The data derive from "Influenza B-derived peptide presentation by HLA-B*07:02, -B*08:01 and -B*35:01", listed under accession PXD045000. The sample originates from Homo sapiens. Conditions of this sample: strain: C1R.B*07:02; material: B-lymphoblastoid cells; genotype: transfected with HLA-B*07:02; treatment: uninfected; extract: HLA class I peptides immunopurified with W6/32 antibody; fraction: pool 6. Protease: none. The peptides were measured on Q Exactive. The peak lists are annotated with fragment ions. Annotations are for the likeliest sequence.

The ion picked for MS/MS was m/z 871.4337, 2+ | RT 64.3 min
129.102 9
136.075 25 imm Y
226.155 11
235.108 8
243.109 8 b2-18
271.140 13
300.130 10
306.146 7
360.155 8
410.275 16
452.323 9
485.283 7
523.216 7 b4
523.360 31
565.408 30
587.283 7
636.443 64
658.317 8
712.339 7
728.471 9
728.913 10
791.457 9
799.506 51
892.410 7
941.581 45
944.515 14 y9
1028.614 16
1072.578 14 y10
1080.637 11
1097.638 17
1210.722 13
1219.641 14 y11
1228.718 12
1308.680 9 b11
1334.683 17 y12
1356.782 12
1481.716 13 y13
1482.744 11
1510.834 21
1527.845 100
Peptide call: YPFDFQGARIITGQE (confidence 90%)
Error: +3.3 ppm | Share of listed intensity explained: 17% | Protein: Ectonucleoside triphosphate diphosphohydrolase 1 (ENTPD1, P49961) | Protein positions: 159-173 | Measured neutral mass: 1740.853 Da | Stretches of unproven order: Y1-P2, G7-I11, T12-E15